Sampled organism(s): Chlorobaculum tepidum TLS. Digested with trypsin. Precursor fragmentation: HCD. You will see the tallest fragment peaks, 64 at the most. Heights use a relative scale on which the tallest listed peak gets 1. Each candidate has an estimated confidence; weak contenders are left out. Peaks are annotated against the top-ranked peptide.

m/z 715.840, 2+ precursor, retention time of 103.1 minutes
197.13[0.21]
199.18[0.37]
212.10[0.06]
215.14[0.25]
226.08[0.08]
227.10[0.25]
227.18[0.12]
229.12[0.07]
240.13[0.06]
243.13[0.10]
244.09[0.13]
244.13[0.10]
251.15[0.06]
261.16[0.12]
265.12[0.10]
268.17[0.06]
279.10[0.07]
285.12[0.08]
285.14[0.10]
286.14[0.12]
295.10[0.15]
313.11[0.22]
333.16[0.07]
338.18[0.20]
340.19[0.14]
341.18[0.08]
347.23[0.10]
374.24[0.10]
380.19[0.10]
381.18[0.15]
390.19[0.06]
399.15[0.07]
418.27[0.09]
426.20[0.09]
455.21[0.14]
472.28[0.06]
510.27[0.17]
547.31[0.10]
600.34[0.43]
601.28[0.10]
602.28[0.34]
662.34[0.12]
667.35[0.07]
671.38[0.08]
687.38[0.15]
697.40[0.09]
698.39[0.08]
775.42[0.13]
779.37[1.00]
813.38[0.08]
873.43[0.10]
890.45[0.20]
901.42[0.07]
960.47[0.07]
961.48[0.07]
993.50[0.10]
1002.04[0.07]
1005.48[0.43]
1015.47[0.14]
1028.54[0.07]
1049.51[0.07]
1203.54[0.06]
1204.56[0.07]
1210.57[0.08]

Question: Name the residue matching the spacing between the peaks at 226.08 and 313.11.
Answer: Subtraction gives 87.03, which matches the residue mass of serine (S) (87.03).

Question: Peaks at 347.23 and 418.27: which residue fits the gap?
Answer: They sit 71.04 apart, and that matches alanine (A) (residue mass 71.04).

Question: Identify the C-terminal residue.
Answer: Lysine [K].

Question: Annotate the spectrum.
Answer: 1005.48 y9, 313.11 b3, 890.45 y8, 295.10 b3-18, 775.42 y7, 662.34 y6, 347.23 y3, 547.31 y5, 873.43 y8-17, 426.20 b4, 418.27 y4, 226.08 b2, 285.12 a3

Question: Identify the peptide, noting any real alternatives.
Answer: [Gln->pyro-Glu]-QNSLDDLDEATVK, 90%